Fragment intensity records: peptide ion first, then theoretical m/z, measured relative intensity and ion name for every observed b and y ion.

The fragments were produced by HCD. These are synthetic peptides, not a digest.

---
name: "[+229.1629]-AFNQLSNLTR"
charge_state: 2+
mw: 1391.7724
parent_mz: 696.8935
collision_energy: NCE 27
productMz: [175.12, 276.17, 301.21, 389.25, 448.28, 503.29, 562.32, 590.33, 690.38, 703.41, 803.46, 831.47, 890.49, 945.51, 1004.54, 1092.58, 1117.62, 1218.67]
i: [1000, 140, 960, 100, 370, 50, 200, 180, 220, 110, 170, 80, 110, 140, 120, 240, 110, 150]
annotation: ["y1", "y2", "b1", "y3", "b2", "y4", "b3", "y5", "b4", "y6", "b5", "y7", "b6", "y8", "b7", "y9", "b8", "b9"]

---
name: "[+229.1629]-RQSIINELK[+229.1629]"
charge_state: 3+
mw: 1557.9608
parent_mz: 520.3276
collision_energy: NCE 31
productMz: [193.64, 245.18, 257.67, 301.18, 309.70, 357.73, 366.73, 376.28, 386.27, 414.27, 423.27, 471.29, 489.36, 535.81, 592.35, 601.36, 618.40, 714.45, 732.45, 827.53, 845.53, 941.57, 958.61, 1045.65, 1070.62, 1173.70, 1183.70]
i: [30, 30, 80, 230, 10, 300, 50, 930, 30, 570, 40, 470, 860, 1000, 330, 210, 420, 230, 840, 160, 230, 50, 50, 40, 90, 20, 40]
annotation: ["b1++", "y2++", "b2++", "b3++", "y3++", "b4++", "y4++", "y1", "b1", "b5++", "y5++", "b6++", "y2", "b7++", "b8++", "b3", "y3", "b4", "y4", "b5", "y5", "b6", "y6", "y7", "b7", "y8", "b8"]

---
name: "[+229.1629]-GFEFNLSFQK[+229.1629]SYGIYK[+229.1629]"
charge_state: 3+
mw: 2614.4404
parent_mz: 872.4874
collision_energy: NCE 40
productMz: [287.19, 376.28, 434.26, 539.34, 563.30, 652.42, 658.90, 709.44, 710.37, 722.93, 824.41, 839.98, 872.51, 937.50, 959.54, 982.52, 1024.53, 1171.60, 1299.66, 1591.92]
i: [400, 1000, 300, 533, 650, 100, 50, 333, 200, 33, 667, 67, 233, 267, 317, 100, 250, 100, 100, 133]
annotation: ["b1", "y1", "b2", "y2", "b3", "y3", "y7++", "y4", "b4", "y8++", "b5", "y10++", "y5", "b6", "y6", "b13++", "b7", "b8", "b9", "y9"]

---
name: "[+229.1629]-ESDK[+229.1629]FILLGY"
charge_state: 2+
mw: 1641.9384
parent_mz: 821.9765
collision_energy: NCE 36
productMz: [182.08, 239.10, 352.19, 359.21, 446.24, 533.30, 561.27, 589.84, 646.39, 702.93, 731.44, 918.53, 1065.60, 1082.68, 1178.68, 1284.74, 1291.77]
i: [20, 30, 10, 60, 20, 570, 240, 1000, 970, 310, 130, 30, 60, 50, 40, 20, 20]
annotation: ["y1", "y2", "y3", "b1", "b2", "b5++", "b3", "b6++", "b7++", "b8++", "b9++", "b4", "b5", "y7", "b6", "y9", "b7"]

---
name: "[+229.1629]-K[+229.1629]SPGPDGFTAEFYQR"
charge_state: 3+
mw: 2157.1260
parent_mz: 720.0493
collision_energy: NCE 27
productMz: [175.12, 294.22, 303.18, 337.73, 386.26, 414.77, 463.30, 466.24, 520.81, 549.32, 587.43, 613.31, 622.86, 665.81, 673.38, 708.90, 742.35, 742.84, 773.42, 813.39, 846.95, 914.44, 928.49, 992.51, 1118.53]
i: [140, 50, 20, 190, 10, 140, 10, 10, 1000, 80, 40, 130, 110, 20, 70, 60, 20, 30, 170, 30, 60, 30, 20, 30, 100]
annotation: ["y1", "b1++", "y2", "b2++", "b3++", "b4++", "b5++", "y3", "b6++", "b7++", "b1", "y4", "b8++", "y11++", "b9++", "b10++", "y5", "y13++", "b11++", "y6", "b12++", "y7", "b13++", "b14++", "y9"]

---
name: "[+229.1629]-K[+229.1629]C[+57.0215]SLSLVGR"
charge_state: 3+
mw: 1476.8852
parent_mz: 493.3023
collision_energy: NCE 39
productMz: [175.12, 232.14, 294.22, 331.21, 374.23, 417.75, 444.29, 474.29, 517.81, 531.32, 574.35, 587.43, 623.88, 644.41, 652.39, 731.44, 834.49, 891.47, 1034.61]
i: [650, 120, 150, 120, 100, 260, 100, 290, 1000, 270, 490, 10, 130, 100, 170, 90, 10, 120, 20]
annotation: ["y1", "y2", "b1++", "y3", "b2++", "b3++", "y4", "b4++", "b5++", "y5", "b6++", "b1", "b7++", "y6", "b8++", "y7", "b3", "y8", "b5"]

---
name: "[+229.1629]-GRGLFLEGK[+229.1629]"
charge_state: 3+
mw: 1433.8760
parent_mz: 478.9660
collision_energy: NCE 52
productMz: [222.15, 250.66, 287.19, 307.20, 376.28, 380.74, 433.30, 437.28, 443.29, 500.31, 501.80, 530.31, 562.34, 613.40, 675.42, 760.47, 822.49]
i: [769, 461, 487, 179, 513, 231, 1000, 26, 154, 103, 26, 26, 461, 128, 128, 103, 26]
annotation: ["b2++", "b3++", "b1", "b4++", "y1", "b5++", "y2", "b6++", "b2", "b3", "b7++", "b8++", "y3", "b4", "y4", "b5", "y5"]